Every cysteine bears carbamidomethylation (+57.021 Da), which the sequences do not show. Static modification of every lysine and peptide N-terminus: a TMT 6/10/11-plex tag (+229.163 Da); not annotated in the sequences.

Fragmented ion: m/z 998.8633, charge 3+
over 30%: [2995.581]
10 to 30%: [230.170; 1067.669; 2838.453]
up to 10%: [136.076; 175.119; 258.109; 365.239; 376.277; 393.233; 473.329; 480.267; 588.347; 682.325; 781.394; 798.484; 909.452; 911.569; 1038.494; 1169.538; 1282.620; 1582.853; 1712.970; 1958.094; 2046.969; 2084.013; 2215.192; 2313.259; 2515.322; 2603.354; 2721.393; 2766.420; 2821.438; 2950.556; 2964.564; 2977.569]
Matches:
1. YSSDVQEMILSSATADRIPIAVSGVR (confidence 99%)
PTMs: only the fixed ones | Chemical formula: C126[13C]4H217N34[15N]O43S | Theoretical neutral mass: 2993.5695 Da | Cleavages seen: 14 of 25 | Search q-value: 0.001 | Taxon: Homo sapiens | Order not shown by the fragments: S3-D4, L10-D16, P19-I20, A21-G24
Peak annotations: 1067.669 is y10; 230.170 is whole tag; 2313.259 is y22; 1038.494 is b7; 682.325 is b4; 175.119 is y1; 798.484 is y8; 1169.538 is b8; 909.452 is b6; 781.394 is b5; 393.233 is b1; 365.239 is a1; 2515.322 is y24; 1582.853 is y16-NH3; 1282.620 is b9; 911.569 is y9; 2721.393 is b24; 480.267 is b2; 2084.013 is b17; 588.347 is y6; 1712.970 is y17; 136.076 is immonium Y

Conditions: Material from Homo sapiens was analysed. Experimental condition: material: esophageal biopsy; multiplexed: Barrett's esophagus, paired adjacent normal and non-Barrett's control biopsies. The enzyme used for digestion was trypsin. The instrument in this experiment was Q Exactive HF-X. Processing: isotope clusters collapsed and converted to charge 1; other peaks left as measured.